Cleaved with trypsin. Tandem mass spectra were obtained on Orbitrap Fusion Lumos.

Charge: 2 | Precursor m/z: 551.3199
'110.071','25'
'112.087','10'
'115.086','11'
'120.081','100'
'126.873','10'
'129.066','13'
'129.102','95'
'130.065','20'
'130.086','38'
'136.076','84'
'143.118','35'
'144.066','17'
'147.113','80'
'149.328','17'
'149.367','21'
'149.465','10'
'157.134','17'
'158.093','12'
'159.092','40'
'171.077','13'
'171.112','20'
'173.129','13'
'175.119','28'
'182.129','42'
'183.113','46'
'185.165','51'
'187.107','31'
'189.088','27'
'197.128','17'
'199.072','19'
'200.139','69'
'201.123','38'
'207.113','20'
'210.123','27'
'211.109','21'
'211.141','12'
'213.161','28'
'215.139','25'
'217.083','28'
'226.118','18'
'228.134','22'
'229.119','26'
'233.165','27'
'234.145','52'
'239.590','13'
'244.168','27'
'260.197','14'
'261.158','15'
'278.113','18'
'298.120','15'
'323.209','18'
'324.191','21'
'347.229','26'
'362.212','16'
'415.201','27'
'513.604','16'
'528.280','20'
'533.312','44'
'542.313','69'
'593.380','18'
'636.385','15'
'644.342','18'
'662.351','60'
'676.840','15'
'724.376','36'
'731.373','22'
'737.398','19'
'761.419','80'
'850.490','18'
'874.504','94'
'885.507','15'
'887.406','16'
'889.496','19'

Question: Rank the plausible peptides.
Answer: QVIVEWLSK
Match probability: 99%
Other candidates: none found

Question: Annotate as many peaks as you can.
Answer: 129.10 is y1-H2O, 130.09 is y1-NH3, 147.11 is y1, 159.09 is Imm-W, 200.14 is a2, 210.12 is b2-H2O, 211.11 is b2-NH3, 228.13 is b2, 234.15 is y2, 323.21 is b3-H2O, 324.19 is b3-NH3, 347.23 is y3, 415.20 is int VEW, 528.28 is int IVEW, 533.31 is y4, 542.31 is parent-H2O^2, 644.34 is y5-H2O, 662.35 is y5, 737.40 is b6-H2O, 761.42 is y6, 850.49 is b7-H2O, 874.50 is y7

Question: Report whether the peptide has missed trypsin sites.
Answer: There are none.

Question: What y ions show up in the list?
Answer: y1, y2, y3, y4, y5, y6 and y7.

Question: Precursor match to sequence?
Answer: Theory gives m/z 551.3188; the error is then +2.0 ppm.

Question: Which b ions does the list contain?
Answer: b2.